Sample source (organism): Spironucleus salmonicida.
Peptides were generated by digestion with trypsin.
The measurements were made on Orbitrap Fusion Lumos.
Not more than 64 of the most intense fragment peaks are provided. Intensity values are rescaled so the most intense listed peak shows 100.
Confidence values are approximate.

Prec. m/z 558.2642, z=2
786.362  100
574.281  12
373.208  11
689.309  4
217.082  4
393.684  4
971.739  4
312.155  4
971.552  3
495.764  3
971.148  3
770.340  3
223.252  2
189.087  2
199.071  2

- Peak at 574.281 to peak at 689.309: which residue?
  Observed difference: 115.028. Matching residue: aspartate (D). Residue mass: 115.027.

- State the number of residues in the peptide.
  Peptide length = 10 residues.

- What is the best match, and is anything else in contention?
  DTIPDNSPEK
Match confidence: 0.99

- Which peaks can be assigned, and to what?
  y(7) 786.362
y(5) 574.281
y(3) 373.208
y(6) 689.309
b(2) 217.082
y(7)++ 393.684
b(3)-H2O 312.155
a(2) 189.087
b(2)-H2O 199.071

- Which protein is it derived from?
  EF-hand domain-containing protein (SS50377_10286, V6M015), residues 250 to 259 (shared; other genes: 1).

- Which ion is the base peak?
  m/z 786.362 is due to y(7), that is, the last 7 residues (PDNSPEK), charge 1+.

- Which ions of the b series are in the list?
  b2.